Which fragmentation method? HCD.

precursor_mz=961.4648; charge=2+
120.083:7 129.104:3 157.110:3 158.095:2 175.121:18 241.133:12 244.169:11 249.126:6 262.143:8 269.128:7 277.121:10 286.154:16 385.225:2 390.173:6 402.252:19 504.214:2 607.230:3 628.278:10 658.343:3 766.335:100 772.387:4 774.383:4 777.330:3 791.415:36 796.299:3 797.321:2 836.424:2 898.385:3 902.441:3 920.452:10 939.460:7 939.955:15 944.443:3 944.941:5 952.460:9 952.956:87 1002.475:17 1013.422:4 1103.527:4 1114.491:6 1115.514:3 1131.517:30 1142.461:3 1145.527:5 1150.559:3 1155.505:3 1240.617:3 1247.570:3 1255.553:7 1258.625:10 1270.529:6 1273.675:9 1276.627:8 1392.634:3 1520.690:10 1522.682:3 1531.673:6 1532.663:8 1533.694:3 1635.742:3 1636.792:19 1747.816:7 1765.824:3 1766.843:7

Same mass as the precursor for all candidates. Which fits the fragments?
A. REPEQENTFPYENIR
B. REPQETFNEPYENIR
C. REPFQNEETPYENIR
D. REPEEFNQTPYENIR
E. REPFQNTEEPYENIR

Answer: E

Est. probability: 99%
Peak assignments: 120.08 Imm-F, 157.11 y1-H2O, 158.10 y1-NH3, 175.12 y1, 269.13 b2-NH3, 286.15 b2, 385.23 y3-NH3, 390.17 internal EPY, 402.25 y3, 504.21 internal PYEN, 658.34 b5, 772.39 b6, 774.38 y6-NH3, 791.42 y6, 902.44 y7-H2O, 920.45 y7, 952.46 p-H2O++, 952.96 p-NH3++, 1002.48 b8, 1103.53 a9, 1114.49 b9-NH3, 1131.52 b9, 1150.56 y9, 1247.57 y10-NH3, 1392.63 y11, 1520.69 b12, 1522.68 y12-NH3, 1636.79 y13, 1747.82 b14, 1765.82 y14